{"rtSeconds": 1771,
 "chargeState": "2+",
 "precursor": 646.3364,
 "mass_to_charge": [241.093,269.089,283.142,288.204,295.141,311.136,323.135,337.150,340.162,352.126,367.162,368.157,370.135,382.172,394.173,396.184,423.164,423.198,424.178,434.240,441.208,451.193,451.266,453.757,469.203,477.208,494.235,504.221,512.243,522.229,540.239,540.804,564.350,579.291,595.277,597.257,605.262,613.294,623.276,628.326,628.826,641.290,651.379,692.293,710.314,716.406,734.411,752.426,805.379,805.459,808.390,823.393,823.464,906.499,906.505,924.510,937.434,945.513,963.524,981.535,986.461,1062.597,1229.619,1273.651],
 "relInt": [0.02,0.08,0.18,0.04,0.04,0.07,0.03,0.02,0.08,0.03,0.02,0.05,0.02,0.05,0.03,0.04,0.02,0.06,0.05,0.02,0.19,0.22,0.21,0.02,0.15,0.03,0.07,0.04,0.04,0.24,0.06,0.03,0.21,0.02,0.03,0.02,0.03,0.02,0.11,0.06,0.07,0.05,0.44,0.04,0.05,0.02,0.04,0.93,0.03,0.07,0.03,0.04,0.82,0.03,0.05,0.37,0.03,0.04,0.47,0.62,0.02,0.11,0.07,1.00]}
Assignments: 579.291 (y5), 808.390 (y8 +GTA), 937.434 (y9 +E), 396.184 (y8-NH3 2+)
Possible sequences:
* QLIEGTAAEFGR | 90%
Elemental formula: C56H90N16O19
Calculated mass: 1290.6568 Da
Precursor error: +1.1 ppm
Matched intensity: 1%
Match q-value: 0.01
Taxon: Caulobacter vibrioides
Order not shown by the fragments: Q1-I3, G5-A7, A8-R12

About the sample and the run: The sample is from Caulobacter vibrioides NA1000. The sample: strain: NA1000; medium: PYE. Enzyme: trypsin. Run on timsTOF Pro.